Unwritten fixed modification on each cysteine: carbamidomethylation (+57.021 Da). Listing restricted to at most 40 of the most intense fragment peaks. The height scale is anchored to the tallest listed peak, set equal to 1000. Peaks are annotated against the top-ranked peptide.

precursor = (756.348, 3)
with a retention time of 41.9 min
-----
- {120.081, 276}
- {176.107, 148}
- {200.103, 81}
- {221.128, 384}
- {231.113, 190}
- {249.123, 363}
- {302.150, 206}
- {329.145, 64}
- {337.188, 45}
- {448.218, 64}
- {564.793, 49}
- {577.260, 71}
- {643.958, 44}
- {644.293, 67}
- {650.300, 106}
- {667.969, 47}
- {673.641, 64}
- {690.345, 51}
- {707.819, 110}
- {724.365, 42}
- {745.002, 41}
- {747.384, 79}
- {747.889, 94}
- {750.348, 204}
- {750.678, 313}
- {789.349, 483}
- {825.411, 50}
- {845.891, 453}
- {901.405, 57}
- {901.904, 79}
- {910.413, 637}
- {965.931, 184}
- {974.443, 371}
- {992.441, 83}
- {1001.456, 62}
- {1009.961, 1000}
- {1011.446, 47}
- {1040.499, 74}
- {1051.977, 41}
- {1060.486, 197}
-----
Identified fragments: 120.081 is Imm-F, 200.103 is internal-AQ, 221.128 is a2, 231.113 is b2-H2O, 249.123 is b2, 302.150 is b3-H2O, 329.145 is internal-AQE, 448.218 is b4, 577.260 is b5, 650.300 is y10²⁺, 673.641 is y16³⁺, 690.345 is b6, 707.819 is y11²⁺, 724.365 is y5, 750.348 is prec-H2O³⁺, 750.678 is prec-NH3³⁺, 789.349 is y12²⁺, 825.411 is y6, 845.891 is y13²⁺, 901.405 is y14-H2O²⁺, 901.904 is y14-NH3²⁺, 910.413 is y14²⁺, 965.931 is y15-NH3²⁺, 974.443 is y15²⁺, 1001.456 is y16-NH3²⁺, 1009.961 is y16²⁺, 1040.499 is y8, 1060.486 is y17²⁺
Peptide call: FTAQEIYDCVSQTEYREK
ID confidence: confident
Modified residues: only the fixed ones
Elemental formula: C98H147N25O35S
Cleavages seen: 11 of 17
Precursor neutral mass: 2266.022 Da

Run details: Recorded for this sample: run type: standard. Acquired with HCD fragmentation. Source: synthetic peptides.